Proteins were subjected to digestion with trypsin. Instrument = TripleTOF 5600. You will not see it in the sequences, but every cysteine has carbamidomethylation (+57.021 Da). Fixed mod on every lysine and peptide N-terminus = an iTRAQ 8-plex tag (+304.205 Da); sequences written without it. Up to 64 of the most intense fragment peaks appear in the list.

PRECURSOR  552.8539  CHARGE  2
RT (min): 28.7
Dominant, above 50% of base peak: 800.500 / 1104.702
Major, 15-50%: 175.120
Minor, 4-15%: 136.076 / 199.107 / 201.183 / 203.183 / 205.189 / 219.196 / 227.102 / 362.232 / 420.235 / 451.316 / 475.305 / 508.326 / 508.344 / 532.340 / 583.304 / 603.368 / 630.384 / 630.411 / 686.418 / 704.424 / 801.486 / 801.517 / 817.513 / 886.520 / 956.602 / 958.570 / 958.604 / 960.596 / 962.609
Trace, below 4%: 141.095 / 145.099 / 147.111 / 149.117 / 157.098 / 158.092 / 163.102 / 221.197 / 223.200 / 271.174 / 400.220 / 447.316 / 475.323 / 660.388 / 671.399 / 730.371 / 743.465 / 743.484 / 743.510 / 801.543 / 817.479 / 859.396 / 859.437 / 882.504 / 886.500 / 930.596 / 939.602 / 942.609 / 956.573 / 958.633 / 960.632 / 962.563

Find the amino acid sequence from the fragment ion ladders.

The precursor is at m/z 552.8539, its charge is 2+, and its neutral mass is 1103.693 Da.

The y ladder begins at 19.018 (water plus a proton) and is read from the C-terminus:
y1 175.120: +156.102 = R
y(n) 630.384: +455.264 = unidentified residues
y(n) 743.484: +113.100 = L/I
Going from the last y ion to the whole peptide (MH+): 361.22 = G with the terminal +304.21

The b series goes from the N-terminus, and its starting value is a proton (1.007):
b1 362.232: +361.225 = G with the terminal +304.21
b2 475.323: +113.091 = L/I
b3 532.340: +57.017 = G
b4 603.368: +71.028 = A
b5 704.424: +101.056 = T
b6 817.513: +113.089 = L/I
b7 930.596: +113.083 = L/I
What remains between the final b ion and the whole peptide (MH+, less water)? 156.09 = R

Matched to GLGATLLR, 1103.697 Da calc. Caveat: nothing in these steps tells L from I.

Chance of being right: 99%
Explained peaks:
parent	1104.702
y_1	175.120
b_1	362.232
b_5	704.424
b_6	817.513
y_6	630.384
b_4	603.368
b_5-H2O	686.418
b_3	532.340
y_1-NH3	158.092
y_2-NH3	271.174
b_2	475.323
a_2	447.316
b_7	930.596
y_7	743.484